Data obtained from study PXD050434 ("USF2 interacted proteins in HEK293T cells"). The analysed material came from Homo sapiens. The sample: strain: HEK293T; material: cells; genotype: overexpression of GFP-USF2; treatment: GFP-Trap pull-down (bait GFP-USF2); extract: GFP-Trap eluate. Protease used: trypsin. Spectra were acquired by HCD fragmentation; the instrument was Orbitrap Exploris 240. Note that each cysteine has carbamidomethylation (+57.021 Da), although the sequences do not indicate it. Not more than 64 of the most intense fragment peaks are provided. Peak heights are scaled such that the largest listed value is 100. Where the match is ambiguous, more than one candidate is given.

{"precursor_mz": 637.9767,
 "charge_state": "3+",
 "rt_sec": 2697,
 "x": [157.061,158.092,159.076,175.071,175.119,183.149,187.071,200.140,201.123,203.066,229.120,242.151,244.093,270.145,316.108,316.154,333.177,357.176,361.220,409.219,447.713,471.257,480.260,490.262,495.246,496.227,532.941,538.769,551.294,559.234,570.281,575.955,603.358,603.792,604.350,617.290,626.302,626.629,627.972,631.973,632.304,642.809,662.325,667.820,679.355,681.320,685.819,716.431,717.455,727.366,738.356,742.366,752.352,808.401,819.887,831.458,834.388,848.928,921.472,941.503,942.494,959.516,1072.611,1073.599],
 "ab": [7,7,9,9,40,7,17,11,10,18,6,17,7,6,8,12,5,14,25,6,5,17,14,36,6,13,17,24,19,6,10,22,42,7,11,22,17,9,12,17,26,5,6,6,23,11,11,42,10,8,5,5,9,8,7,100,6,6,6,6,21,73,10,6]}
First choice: no reliable match
Neutral mass: 1910.908 Da